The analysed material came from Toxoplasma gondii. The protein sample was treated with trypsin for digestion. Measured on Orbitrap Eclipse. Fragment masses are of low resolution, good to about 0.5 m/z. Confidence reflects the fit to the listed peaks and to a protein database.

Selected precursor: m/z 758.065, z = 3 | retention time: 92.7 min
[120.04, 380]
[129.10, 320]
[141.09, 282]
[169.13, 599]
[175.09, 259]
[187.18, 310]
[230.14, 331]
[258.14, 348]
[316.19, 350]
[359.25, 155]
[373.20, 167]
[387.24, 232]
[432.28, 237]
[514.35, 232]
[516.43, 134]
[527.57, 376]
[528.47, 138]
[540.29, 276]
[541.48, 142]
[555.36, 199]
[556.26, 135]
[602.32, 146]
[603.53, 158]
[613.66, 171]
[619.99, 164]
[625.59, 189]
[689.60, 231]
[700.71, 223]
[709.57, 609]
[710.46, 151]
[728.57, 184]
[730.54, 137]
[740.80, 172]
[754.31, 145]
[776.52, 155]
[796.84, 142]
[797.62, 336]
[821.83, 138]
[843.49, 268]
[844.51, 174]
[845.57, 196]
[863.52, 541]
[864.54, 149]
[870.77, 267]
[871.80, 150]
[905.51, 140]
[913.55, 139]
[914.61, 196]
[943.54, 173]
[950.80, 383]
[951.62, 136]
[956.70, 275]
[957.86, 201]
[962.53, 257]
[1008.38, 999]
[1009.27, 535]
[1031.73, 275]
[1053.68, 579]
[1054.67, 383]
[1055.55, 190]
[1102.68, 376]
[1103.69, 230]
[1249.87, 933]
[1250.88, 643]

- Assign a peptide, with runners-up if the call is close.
  AWDC[Carbamidomethyl]FSGAKPVPLDDVILLR, 99%

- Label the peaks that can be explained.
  {"120.04": "immonium F", "175.09": "y(1)", "230.14": "a(2)", "258.14": "b(2)", "373.20": "b(3)", "514.35": "y(4)", "527.57": "y(9)^2", "625.59": "y(11)^2", "689.60": "y(12)^2", "728.57": "y(6)", "843.49": "y(7)", "844.51": "y(7) 13C", "870.77": "y(16)^2", "950.80": "y(17)^2", "956.70": "y(8)", "957.86": "y(8) 13C", "1008.38": "y(18)^2", "1053.68": "y(9)", "1054.67": "y(9) 13C", "1249.87": "y(11)", "1250.88": "y(11) 13C"}

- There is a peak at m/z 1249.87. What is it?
  The ion observed at m/z 1249.87 is y(11). It represents the last 11 residues (PVPLDDVILLR), charge 1+.

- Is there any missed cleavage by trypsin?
  There are none.

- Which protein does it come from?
  GTPase (TGME49_204350, S8GN97), residues 482 to 501.

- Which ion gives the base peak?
  The ion at m/z 1008.38 is y(18)^2, corresponding to the last 18 residues (DCFSGAKPVPLDDVILLR), charge 2+.